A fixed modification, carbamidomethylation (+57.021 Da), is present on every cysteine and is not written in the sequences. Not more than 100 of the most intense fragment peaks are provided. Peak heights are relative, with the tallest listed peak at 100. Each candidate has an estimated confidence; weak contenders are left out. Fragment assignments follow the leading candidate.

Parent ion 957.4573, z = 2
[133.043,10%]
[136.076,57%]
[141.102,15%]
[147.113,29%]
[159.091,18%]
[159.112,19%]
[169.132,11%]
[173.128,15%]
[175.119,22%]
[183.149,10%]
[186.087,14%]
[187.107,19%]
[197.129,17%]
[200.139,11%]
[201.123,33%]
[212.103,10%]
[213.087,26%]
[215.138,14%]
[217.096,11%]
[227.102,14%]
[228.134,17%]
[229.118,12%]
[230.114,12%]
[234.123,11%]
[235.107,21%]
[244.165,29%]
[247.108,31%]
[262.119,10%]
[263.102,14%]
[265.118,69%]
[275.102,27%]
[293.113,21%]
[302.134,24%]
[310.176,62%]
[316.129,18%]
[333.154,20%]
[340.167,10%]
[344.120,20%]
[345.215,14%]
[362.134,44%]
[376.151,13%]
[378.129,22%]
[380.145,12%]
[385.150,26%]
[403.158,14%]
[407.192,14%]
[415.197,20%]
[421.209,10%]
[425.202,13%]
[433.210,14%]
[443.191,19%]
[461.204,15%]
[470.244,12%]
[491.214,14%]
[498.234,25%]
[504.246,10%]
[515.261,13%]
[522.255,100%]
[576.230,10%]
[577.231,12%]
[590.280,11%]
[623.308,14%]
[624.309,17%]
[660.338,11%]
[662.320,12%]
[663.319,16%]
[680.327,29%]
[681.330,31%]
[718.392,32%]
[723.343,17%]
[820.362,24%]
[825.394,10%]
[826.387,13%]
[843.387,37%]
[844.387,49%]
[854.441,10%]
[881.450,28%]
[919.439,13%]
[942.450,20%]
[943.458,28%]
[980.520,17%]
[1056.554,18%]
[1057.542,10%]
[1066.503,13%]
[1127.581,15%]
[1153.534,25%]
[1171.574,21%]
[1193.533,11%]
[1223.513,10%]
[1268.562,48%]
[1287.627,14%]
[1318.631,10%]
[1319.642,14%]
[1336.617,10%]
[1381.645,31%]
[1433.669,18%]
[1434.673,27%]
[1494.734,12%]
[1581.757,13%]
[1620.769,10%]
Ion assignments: [(147.113, "y1 +K"), (244.165, "y2 +P"), (345.215, "y3 +T"), (660.338, "y5 +WE"), (820.362, "y6 +C"), (919.439, "y7 +V"), (1066.503, "y8 +F"), (1153.534, "y9 +S"), (1268.562, "y10 +D"), (1381.645, "y11 +I"), (1494.734, "y12 +L"), (1581.757, "y13 +S"), (186.087, "b2 +QG"), (333.154, "b3 +F"), (316.129, "b3-NH3"), (403.158, "b4-NH3"), (515.261, "b5-H2O"), (133.043, "immonium C(cam)"), (159.091, "immonium W")]
Sequences that fit:
#1 QGFSLIDSFVCWETPK, probability 0.99
Mods: only the fixed ones | Elemental formula: C88H128N20O26S | Mass error: -1.5 ppm | Share of listed intensity explained: 18% | Backbone bonds with an ion: 13 of 15 | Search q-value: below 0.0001 | Protein's organism: Mus musculus

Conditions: This one is from Mus musculus. Conditions of this sample: genotype: wild type. Digestion was done with trypsin. The peptide ions were fragmented by HCD; the mass spectrometer was Q Exactive Plus.